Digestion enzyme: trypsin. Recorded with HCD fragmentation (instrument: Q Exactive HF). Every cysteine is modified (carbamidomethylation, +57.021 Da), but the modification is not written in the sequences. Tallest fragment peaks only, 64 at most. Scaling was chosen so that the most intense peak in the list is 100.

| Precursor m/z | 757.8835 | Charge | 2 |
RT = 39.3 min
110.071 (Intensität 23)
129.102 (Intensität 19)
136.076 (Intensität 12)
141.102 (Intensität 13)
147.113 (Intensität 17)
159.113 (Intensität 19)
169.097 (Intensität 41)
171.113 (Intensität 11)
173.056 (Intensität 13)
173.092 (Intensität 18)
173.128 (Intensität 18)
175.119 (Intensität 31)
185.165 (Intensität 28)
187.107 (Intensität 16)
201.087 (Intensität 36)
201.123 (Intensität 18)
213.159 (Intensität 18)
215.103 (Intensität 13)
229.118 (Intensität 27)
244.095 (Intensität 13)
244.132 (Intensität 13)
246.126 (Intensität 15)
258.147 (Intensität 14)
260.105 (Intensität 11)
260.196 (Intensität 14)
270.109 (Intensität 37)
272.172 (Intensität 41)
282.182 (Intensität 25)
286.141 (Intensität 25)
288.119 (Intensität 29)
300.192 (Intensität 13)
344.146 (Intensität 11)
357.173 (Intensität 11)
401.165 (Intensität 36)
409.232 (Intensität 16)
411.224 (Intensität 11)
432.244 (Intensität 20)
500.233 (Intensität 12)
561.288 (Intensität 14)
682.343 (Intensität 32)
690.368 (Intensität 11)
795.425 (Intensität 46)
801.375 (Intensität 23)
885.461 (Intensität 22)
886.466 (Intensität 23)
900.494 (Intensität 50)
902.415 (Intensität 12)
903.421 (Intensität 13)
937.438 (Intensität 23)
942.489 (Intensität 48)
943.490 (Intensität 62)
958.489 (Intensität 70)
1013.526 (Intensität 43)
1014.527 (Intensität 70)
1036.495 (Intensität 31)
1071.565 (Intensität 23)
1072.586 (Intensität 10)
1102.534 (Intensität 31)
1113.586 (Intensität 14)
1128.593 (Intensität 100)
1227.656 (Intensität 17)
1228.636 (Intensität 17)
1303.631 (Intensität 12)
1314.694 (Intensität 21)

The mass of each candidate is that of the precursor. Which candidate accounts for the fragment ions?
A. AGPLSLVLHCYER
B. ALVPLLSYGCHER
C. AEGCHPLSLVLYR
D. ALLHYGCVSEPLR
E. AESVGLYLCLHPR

Option E: AESVGLYLCLHPR.

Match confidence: high
Peak labels: 175.119 y1; 272.172 y2; 409.232 y3; 682.343 y5; 795.425 y6; 958.489 y7; 1071.565 y8; 1128.593 y9; 1227.656 y10; 1314.694 y11; 201.087 b2; 288.119 b3; 270.109 b3-H2O; 173.092 a2; 110.071 immonium H; 136.076 immonium Y